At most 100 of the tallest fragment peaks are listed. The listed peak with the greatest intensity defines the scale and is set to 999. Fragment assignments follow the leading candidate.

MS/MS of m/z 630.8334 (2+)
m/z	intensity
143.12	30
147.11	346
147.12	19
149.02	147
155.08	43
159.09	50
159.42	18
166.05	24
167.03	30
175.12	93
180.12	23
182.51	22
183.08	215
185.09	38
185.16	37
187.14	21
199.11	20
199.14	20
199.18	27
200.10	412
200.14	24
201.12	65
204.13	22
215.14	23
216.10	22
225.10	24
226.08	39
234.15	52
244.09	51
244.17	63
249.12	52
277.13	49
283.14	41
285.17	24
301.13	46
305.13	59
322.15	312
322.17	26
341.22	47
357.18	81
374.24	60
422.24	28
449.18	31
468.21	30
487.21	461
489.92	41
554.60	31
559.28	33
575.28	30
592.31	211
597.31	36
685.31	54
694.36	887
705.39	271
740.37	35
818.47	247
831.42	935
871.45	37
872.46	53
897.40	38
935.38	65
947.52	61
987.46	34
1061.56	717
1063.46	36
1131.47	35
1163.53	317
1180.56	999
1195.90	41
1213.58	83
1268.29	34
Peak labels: 147.11: y1 | 159.09: imm. W | 183.08: b2-NH3 | 200.10: b2 | 357.18: internal NEL | 374.24: y3 | 559.28: internal LIW[+31.9898]N | 575.28: y4-NH3 | 592.31: y4 | 705.39: y5 | 818.47: y6 | 947.52: y7 | 1061.56: y8
Best hit: AQNELIW[+31.9898]NIK
Est. probability: 90%
Alternative assignments: nothing close
Modifications: dioxidation on W7
Elemental formula: C56H89N15O18
Calculated monoisotopic mass: 1259.6510 Da
Bond coverage: 7 of 9
Protein: Poly [ADP-ribose] polymerase 1 (Parp1, P11103)
Order not shown by the fragments: A1-Q2, N8-I9

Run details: organism=Mus musculus. Sample conditions: material: RNA pull-down eluate from differentiated neuronal cell lysate; extract: desthiobiotinylated RNA affinity purification. The proteins were cleaved with trypsin. What were the spectra measured on? Q Exactive HF. Charge deconvolution was applied to those fragments whose charge was readable.